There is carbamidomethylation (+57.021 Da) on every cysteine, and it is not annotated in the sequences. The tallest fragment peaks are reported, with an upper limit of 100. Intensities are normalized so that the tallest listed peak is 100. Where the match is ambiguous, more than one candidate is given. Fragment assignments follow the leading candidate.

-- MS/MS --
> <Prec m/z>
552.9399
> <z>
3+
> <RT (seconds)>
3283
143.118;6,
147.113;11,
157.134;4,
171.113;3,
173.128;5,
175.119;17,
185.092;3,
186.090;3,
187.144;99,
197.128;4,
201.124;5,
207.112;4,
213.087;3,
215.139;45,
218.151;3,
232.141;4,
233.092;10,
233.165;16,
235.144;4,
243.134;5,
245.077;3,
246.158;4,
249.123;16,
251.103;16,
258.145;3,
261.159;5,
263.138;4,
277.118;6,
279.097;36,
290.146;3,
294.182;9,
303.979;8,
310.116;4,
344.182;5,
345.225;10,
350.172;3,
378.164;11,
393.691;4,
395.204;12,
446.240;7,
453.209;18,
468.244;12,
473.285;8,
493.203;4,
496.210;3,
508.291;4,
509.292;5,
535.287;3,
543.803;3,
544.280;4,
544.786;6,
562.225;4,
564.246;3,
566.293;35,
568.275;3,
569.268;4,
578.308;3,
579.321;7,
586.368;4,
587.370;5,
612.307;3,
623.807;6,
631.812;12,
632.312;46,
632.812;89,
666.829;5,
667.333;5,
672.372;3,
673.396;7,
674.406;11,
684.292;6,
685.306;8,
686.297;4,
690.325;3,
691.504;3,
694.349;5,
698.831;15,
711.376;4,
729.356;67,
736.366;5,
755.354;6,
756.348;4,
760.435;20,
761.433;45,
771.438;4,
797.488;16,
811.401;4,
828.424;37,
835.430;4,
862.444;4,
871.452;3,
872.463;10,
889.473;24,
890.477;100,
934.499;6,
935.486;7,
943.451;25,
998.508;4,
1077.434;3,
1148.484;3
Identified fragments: 175.119 is y1, 233.165 is a2, 246.158 is y2, 261.159 is b2, 568.275 is y9++, 632.812 is b11-H2O++, 666.829 is y12-CH4SO++, 667.333 is y12-CH4SO++ 13C, 672.372 is y6-CH4SO, 690.325 is y12-NH3++, 698.831 is y12++, 736.366 is y6, 771.438 is y7-CH4SO, 835.430 is y7, 934.499 is y8-CH4SO, 998.508 is y8
What it could be:
* FLSSSHYVM[+15.9949]LTEAR (highly likely)
Monoisotopic mass: 1655.7977 Da | Mass error: +0.1 ppm | Intensity explained: 16% | Bond coverage: 7 of 13 | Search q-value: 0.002 | Protein: Alpha-mannosidase (MAN2A1, F1N7T2) | Position in protein: 548-561 | Organism: Bos taurus | Precursor neutral mass: 1655.798 Da
Probable second peptide in the scan: TLESSIQGLR (2+), giving 215.139 is b2, 344.182 is b3, 345.225 is y3, 473.285 is y4, 586.368 is y5, 673.396 is y6, 760.435 is y7, 889.473 is y8

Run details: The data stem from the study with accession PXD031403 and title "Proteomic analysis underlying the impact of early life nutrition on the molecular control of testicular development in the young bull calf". The sample is from Bos taurus. Recorded for this sample: material: testes parenchyma. The peptides come from proteins digested with trypsin. These are HCD spectra acquired on Q Exactive.